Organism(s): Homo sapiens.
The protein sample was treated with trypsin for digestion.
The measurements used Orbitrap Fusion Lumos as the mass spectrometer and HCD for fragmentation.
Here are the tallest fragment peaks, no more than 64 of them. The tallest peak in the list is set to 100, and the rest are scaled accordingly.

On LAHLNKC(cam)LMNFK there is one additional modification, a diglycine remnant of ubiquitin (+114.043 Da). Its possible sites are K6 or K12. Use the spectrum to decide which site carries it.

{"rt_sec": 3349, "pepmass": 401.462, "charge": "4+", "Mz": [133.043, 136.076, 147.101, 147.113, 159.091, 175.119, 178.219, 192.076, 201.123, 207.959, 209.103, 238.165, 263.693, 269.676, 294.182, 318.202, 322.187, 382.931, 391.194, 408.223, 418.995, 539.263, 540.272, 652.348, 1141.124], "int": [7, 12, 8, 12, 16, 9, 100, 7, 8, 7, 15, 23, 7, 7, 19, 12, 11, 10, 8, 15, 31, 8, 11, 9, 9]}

site: K6 | peptide: LAHLNK(gg)C(cam)LMNFK. Fits K6, not K12: y1 at 147.113, y2 at 294.182 and y5 at 652.348.

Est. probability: 99%
Annotated peaks:
- C(cam) immonium, 133.04
- y1, 147.11
- y2, 294.18
- b3, 322.19
- y3-17, 391.19
- y3, 408.22
- y4, 539.26
- y5, 652.35